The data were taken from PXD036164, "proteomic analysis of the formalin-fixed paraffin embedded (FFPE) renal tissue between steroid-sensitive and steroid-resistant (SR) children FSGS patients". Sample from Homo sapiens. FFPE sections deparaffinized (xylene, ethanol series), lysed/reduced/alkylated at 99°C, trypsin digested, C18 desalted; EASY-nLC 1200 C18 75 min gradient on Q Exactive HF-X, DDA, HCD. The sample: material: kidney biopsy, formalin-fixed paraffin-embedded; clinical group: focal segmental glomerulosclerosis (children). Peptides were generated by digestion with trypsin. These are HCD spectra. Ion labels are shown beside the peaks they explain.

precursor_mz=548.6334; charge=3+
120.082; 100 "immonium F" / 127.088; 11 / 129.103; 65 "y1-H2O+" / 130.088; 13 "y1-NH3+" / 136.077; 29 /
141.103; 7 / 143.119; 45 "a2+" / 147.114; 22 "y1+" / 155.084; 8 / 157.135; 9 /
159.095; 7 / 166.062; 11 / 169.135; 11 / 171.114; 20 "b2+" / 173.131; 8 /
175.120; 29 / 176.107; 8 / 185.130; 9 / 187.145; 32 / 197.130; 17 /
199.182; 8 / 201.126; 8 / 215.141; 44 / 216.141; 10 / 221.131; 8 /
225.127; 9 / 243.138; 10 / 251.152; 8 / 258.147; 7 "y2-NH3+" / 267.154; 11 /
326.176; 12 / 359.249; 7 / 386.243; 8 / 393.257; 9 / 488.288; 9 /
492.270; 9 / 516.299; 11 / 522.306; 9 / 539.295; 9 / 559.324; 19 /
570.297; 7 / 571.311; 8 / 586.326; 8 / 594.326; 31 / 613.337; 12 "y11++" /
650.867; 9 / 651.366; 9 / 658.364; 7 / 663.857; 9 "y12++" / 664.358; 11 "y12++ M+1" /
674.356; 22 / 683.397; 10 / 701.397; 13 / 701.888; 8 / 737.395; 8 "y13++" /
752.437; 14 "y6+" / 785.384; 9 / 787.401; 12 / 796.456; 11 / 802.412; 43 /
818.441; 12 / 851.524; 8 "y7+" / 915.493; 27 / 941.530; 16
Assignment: VAFTGSTEVGH(+57.02)LIQK 0.35
Measured neutral mass: 1642.878 Da